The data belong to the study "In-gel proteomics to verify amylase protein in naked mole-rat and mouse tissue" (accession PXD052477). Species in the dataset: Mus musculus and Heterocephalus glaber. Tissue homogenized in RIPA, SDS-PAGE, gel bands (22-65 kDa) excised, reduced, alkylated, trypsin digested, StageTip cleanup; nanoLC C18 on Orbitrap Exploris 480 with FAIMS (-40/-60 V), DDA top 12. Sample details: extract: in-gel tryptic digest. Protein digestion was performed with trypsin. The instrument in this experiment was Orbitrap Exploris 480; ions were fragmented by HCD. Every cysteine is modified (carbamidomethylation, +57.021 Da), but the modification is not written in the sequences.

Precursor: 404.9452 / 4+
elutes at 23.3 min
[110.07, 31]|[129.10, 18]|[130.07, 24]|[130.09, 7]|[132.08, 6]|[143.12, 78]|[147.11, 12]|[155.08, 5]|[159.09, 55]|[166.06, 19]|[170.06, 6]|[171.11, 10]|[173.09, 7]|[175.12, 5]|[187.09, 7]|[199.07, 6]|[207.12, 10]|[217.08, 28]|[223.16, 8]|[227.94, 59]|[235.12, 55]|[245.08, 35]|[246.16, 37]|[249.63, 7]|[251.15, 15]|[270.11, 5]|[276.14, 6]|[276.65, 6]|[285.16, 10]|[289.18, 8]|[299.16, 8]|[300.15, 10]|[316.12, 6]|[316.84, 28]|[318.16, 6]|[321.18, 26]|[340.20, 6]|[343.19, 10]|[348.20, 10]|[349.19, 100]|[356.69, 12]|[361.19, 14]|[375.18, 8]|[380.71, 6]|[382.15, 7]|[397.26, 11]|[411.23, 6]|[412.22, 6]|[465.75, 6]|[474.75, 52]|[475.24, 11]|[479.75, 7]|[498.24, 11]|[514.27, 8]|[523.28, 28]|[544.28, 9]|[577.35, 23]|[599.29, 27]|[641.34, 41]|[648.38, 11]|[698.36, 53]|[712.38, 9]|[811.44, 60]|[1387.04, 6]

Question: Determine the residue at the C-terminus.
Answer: Lysine (K).

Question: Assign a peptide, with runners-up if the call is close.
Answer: M[Oxidation]KQAWDEAPM[Oxidation]HIK, 99%

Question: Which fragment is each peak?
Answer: 159.09 (W immonium), 641.34 (y5), 110.07 (H immonium), 321.18 (y5++), 577.35 (y5-CH4SO), 129.10 (y1-H2O), 147.11 (y1), 356.69 (y6++), 648.38 (y6-CH4SO), 397.26 (y3), 475.24 (b4), 712.38 (y6), 544.28 (y4), 289.18 (y5-CH4SO++), 130.09 (y1-NH3), 412.22 (y7-H2O++), 276.14 (b2), 411.23 (b4-CH4SO), 340.20 (b3-CH4SO)
Looks chimeric with: GIPHLVTHDAR [z=3] - 171.11 (b2), 175.12 (y1), 246.16 (y2), 361.19 (y3), 498.24 (y4), 599.29 (y5), 698.36 (y6), 811.44 (y7)